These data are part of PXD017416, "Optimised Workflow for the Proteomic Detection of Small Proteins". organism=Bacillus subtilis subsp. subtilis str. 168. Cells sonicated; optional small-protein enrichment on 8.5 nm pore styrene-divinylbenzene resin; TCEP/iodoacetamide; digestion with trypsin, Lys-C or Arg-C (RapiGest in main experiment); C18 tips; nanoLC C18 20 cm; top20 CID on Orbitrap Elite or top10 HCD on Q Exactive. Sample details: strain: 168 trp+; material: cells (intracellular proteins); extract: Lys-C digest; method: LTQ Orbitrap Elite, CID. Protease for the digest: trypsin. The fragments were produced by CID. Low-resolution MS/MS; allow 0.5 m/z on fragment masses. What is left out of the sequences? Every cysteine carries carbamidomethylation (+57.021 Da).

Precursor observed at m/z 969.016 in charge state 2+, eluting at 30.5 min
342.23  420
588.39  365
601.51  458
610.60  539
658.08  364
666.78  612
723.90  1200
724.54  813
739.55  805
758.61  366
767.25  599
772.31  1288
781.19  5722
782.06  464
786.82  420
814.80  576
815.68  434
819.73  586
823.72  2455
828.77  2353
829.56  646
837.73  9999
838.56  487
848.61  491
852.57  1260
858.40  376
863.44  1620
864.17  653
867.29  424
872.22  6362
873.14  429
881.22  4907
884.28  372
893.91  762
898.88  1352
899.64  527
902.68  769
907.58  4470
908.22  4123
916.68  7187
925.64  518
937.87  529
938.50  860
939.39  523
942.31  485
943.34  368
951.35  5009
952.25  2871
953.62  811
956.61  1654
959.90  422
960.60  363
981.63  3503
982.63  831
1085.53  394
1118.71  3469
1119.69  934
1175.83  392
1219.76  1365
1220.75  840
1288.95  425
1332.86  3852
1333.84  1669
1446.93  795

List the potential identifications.
* LGAVQNRLEHTINNLSAS [firm]

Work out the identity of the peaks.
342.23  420 n/a
588.39  365 y6-NH3
601.51  458 n/a
610.60  539 n/a
658.08  364 n/a
666.78  612 n/a
723.90  1200 b13++
724.54  813 n/a
739.55  805 b7
758.61  366 n/a
767.25  599 n/a
772.31  1288 n/a
781.19  5722 b14++
782.06  464 n/a
786.82  420 n/a
814.80  576 n/a
815.68  434 n/a
819.73  586 n/a
823.72  2455 n/a
828.77  2353 n/a
829.56  646 n/a
837.73  9999 b15++
838.56  487 n/a
848.61  491 y15++
852.57  1260 b8
858.40  376 n/a
863.44  1620 n/a
864.17  653 n/a
867.29  424 n/a
872.22  6362 n/a
873.14  429 n/a
881.22  4907 b16++
884.28  372 y16++
893.91  762 n/a
898.88  1352 n/a
899.64  527 n/a
902.68  769 n/a
907.58  4470 n/a
908.22  4123 n/a
916.68  7187 b17++
925.64  518 n/a
937.87  529 n/a
938.50  860 y9-H2O
939.39  523 y9-H2O isotope
942.31  485 n/a
943.34  368 n/a
951.35  5009 n/a
952.25  2871 n/a
953.62  811 a9
956.61  1654 y9
959.90  422 n/a
960.60  363 n/a
981.63  3503 b9
982.63  831 b9 isotope
1085.53  394 y10
1118.71  3469 b10
1119.69  934 b10 isotope
1175.83  392 n/a
1219.76  1365 b11
1220.75  840 b11 isotope
1288.95  425 n/a
1332.86  3852 b12
1333.84  1669 b12 isotope
1446.93  795 b13

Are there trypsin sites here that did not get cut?
1 missed, following R7.

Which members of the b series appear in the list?
b7, b8, b9, b10, b11, b12, b13, b14, b15, b16 and b17.

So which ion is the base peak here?
The annotation at m/z 837.73 is b15++, which stands for the first 15 residues (LGAVQNRLEHTINNL), charge 2+.

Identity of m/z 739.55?
What appears at m/z 739.55 is b7, namely the first 7 residues (LGAVQNR), charge 1+.